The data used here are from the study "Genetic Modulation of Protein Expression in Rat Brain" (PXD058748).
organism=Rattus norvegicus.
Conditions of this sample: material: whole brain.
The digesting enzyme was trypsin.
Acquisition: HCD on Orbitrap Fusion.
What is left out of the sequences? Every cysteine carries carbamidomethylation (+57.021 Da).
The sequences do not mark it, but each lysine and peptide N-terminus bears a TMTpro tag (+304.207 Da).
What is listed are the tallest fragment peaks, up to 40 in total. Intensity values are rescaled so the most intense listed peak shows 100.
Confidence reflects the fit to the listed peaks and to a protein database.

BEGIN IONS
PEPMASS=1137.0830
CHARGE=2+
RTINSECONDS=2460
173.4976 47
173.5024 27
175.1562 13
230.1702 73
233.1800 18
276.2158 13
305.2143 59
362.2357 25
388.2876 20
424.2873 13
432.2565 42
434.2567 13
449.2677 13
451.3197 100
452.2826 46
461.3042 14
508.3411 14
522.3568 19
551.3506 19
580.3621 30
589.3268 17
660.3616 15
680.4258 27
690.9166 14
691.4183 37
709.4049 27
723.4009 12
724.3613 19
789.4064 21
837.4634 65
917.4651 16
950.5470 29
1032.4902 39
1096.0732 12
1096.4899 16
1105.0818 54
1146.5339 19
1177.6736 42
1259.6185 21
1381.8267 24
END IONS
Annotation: 451.3197 [y1], 580.3621 [y2], 709.4049 [y3], 837.4634 [y5], 950.5470 [y6], 1177.6736 [y9], 362.2357 [b1], 449.2677 [b2], 724.3613 [b5], 1096.4899 [b8], 589.3268 [b4-CH4SO], 660.3616 [b5-CH4SO], 789.4064 [b6-CH4SO], 917.4651 [b7-CH4SO], 1032.4902 [b8-CH4SO], 1146.5339 [b10-CH4SO], 1259.6185 [b11-CH4SO], 1105.0818 [parent-CH4SO^2], 305.2143 [tag ion]
Ranking: {"GSGM(ox)AEQDGGLIGAEEK": "almost certain, 99%"}
Mass error: +0.5 ppm | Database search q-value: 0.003 | From protein: Amyloid beta precursor like protein 2 (Aplp2, P15943) | Observed mass: 2272.151 Da | Residues the ladder does not order: G3-A5, E6-D8, G9-L11, G13-A14